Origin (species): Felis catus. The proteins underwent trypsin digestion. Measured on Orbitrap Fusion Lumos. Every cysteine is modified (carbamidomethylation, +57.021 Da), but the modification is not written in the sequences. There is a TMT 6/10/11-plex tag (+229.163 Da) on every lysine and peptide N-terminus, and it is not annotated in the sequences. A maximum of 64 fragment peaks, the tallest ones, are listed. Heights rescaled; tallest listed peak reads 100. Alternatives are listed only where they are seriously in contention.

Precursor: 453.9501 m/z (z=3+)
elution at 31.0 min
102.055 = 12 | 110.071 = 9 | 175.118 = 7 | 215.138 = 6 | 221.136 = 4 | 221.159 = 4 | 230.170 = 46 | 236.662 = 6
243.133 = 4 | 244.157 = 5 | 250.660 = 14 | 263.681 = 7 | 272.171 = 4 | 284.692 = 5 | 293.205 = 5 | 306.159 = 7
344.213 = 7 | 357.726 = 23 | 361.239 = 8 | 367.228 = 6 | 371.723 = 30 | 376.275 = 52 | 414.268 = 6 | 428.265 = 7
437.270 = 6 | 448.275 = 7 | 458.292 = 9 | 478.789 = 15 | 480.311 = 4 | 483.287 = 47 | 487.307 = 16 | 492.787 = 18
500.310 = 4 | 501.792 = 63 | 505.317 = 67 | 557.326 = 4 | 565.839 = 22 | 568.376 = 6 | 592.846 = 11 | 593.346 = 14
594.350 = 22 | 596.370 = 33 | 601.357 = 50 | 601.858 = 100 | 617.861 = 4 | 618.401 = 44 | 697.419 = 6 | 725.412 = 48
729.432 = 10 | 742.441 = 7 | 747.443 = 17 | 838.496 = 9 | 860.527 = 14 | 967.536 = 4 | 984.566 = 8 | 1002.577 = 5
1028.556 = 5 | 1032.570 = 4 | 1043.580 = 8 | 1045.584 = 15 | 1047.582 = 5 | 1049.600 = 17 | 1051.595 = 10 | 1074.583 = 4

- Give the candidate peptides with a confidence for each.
  1) NRLELEK, probability 99%

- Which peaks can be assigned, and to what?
  y2 (505.32); y1 (376.28); b4-NH3 (725.41); b2-NH3 (483.29); intact tag (230.17); y3 (618.40); b3-NH3 (596.37); b4^2 (371.72); b6^2 (492.79); y4 (747.44); y2-H2O (487.31); b2^2 (250.66); y5 (860.53); immonium E (102.06); y4-H2O (729.43); b5-NH3 (838.50); b6 (984.57); b4 (742.44); precursor-NH3^3 (448.28); b5^2 (428.27); b1 (344.21); internal LE-CO (215.14); y2-H2O^2 (244.16); internal LE (243.13); b6-NH3 (967.54); b2 (500.31)

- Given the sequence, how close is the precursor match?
  The calculated m/z is 453.9502, so the error is -0.2 ppm.

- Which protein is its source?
  Nicotinamide N-methyltransferase (NNMT, A0ABI7ZDY4), residues 89 to 95.

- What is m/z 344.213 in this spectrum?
  Peak at m/z 344.213, assigned b1: the first residue (N), charge 1+.

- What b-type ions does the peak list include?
  b1, b2, b4, b5 and b6.